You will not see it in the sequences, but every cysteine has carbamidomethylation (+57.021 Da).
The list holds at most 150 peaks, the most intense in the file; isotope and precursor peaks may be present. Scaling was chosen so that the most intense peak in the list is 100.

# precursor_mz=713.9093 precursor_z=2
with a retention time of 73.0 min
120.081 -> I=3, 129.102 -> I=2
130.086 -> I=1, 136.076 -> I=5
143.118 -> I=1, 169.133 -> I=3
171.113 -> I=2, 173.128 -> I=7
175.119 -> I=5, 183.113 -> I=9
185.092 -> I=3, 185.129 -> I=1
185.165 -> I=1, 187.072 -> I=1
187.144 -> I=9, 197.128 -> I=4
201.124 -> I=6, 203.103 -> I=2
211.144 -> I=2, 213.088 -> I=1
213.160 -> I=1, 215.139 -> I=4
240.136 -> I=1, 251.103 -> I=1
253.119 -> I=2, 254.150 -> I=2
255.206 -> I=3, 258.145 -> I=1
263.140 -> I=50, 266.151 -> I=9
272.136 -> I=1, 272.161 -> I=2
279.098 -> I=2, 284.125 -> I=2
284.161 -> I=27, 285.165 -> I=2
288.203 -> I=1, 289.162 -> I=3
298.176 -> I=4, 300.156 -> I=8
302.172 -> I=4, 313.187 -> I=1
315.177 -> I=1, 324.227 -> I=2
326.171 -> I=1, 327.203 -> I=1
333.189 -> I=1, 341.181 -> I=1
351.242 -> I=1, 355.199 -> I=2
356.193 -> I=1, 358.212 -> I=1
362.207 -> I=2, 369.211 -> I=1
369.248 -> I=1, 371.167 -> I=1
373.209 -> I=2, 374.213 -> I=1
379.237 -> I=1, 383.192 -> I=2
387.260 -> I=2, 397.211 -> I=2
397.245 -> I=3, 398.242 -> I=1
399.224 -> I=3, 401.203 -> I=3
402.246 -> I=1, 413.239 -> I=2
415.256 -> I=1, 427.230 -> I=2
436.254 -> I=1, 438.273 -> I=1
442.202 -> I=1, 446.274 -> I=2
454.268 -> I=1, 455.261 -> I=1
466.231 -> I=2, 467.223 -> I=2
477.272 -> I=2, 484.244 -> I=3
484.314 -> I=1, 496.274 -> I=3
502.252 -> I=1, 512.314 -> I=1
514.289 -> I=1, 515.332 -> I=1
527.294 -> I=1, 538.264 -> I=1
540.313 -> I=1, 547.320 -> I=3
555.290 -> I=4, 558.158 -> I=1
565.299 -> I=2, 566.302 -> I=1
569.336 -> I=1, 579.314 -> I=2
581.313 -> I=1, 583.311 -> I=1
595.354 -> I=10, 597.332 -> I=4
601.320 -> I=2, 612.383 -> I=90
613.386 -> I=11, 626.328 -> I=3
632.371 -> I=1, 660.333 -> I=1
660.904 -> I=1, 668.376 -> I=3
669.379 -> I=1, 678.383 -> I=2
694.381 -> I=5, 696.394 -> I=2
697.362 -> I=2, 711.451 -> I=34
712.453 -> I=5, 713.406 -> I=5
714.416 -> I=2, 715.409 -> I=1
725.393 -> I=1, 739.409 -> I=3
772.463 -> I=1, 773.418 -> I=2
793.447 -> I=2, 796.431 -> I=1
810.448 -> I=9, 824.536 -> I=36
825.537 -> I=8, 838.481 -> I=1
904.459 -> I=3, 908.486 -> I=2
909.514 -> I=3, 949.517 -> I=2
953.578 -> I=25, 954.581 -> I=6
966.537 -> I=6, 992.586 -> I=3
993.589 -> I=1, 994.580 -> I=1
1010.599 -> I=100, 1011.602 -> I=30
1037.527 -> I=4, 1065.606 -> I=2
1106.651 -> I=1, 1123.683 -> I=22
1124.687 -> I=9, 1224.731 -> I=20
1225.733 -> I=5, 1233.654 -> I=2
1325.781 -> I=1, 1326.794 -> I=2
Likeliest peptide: IAQGGQIAAVGVVPF, highly likely
Mods: none
Calculated mass: 1425.7980 Da
Share of listed intensity explained: 12%
Bond coverage: 11 of 14
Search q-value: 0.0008
Precursor neutral mass: 1425.804 Da
Termini: one end was not made by the enzyme
Residues whose order the peaks leave open: I1-A2, P14-F15
Matched peaks: y2 (263.140); b9 (810.448); b11 (966.537); b6 (555.290); immonium F (120.081); b10 (909.514); b7 (668.376); b8 (739.409); y3 (362.207); b5 (427.230); b11-NH3 (949.517); b12 (1065.606); b3 (313.187); b6-NH3 (538.264); a6 (527.294); b2 (185.129); b7 13C (669.379)

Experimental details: enzyme=trypsin. Acquired on Orbitrap Exploris 480.